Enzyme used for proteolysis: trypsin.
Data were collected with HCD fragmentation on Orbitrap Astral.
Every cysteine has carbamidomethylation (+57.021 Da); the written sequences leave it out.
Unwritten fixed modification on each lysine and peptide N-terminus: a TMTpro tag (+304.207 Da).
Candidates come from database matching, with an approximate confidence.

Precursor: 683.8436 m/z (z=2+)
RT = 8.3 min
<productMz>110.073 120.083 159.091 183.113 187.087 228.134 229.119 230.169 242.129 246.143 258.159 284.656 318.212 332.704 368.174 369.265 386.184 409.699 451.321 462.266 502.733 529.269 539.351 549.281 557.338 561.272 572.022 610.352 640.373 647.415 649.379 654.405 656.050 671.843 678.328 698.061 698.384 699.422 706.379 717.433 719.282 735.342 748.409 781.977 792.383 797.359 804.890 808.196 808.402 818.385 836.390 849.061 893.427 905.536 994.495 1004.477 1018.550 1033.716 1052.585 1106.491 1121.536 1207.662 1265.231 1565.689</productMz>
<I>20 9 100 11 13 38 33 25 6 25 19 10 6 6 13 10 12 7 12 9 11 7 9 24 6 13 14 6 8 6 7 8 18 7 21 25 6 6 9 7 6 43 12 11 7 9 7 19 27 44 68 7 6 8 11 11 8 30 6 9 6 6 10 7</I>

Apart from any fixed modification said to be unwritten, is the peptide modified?
The answer is no.

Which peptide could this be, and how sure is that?
EDEGTWVQV, 98%

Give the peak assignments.
159.091 -> Imm-W, 836.390 -> b5, 818.385 -> b5-H2O, 735.342 -> b4, 228.134 -> y2-H2O, 229.119 -> y2-NH3, 246.143 -> y2, 549.281 -> b2, 678.328 -> b3, 1121.536 -> b7

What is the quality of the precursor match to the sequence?
The m/z calculates to 683.8441, so the error is -0.8 ppm.